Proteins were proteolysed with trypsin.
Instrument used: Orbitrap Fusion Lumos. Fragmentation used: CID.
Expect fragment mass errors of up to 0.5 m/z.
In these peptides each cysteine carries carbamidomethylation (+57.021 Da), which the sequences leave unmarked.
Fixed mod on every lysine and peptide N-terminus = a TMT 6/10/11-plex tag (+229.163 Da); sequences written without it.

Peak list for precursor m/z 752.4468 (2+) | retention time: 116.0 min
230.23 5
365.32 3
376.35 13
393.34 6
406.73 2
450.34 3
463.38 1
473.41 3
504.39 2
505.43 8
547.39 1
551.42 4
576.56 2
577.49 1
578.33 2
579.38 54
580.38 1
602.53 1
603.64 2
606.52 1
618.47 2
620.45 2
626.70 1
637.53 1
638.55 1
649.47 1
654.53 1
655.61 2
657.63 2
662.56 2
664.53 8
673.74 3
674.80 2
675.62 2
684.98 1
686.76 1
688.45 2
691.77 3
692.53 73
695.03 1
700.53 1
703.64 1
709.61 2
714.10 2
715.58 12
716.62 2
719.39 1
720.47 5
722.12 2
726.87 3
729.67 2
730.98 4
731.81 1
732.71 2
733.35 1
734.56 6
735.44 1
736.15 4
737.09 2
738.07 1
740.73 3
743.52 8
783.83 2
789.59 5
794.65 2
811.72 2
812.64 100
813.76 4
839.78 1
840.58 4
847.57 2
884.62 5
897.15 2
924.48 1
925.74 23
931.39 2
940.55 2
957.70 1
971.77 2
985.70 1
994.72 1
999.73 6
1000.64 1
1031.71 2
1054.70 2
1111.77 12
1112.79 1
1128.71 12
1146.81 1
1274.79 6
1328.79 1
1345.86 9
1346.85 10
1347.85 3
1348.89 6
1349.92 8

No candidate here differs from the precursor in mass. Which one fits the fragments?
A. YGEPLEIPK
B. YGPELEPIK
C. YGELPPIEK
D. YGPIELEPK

Pick C, YGELPPIEK.

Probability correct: 99%
Interpreted peaks: 376.35 is y_1, 505.43 is y_2, 618.47 is y_3, 715.58 is y_4, 812.64 is y_5, 925.74 is y_6, 1054.70 is y_7, 1111.77 is y_8, 393.34 is b_1, 450.34 is b_2, 579.38 is b_3, 692.53 is b_4, 789.59 is b_5, 999.73 is b_7, 1128.71 is b_8, 365.32 is a_1, 551.42 is a_3, 664.53 is a_4, 743.52 is precursor-H2O++, 580.38 is b_3 isotope, 716.62 is y_4 isotope, 813.76 is y_5 isotope, 1000.64 is b_7 isotope, 1112.79 is y_8 isotope